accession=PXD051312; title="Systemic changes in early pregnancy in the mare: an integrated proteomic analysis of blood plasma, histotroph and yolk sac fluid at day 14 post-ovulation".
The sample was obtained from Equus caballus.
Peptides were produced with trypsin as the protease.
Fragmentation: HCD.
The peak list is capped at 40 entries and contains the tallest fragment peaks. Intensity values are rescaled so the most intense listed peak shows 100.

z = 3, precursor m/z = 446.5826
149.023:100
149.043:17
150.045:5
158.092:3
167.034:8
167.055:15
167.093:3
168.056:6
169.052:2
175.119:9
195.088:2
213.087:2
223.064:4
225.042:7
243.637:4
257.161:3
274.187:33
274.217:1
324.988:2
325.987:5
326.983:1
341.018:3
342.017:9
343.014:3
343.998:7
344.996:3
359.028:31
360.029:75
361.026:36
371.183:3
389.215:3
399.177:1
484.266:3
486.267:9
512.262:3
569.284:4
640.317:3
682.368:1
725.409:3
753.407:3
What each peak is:
* 175.119 = y(1) +R
* 274.187 = y(2) +V
* 389.215 = y(3) +D
* 486.267 = y(4) +P
* 243.637 = y(4)²⁺
* 399.177 = b(4)
* 512.262 = b(5) +I
* 569.284 = b(6) +G
* 682.368 = b(7) +I
* 753.407 = b(8) +A
* 158.092 = y(1)-NH3
* 257.161 = y(2)-NH3
* 371.183 = a(4)
* 484.266 = a(5)
* 725.409 = a(8)
First choice: GFGHIGIAVPDVR
How sure: very strong
Lower-ranked matches: none close
Modified residues: none; Elemental formula: C61H96N18O16; Calculated mass: 1336.7252 Da; Matched intensity: 19%; Species: Equus caballus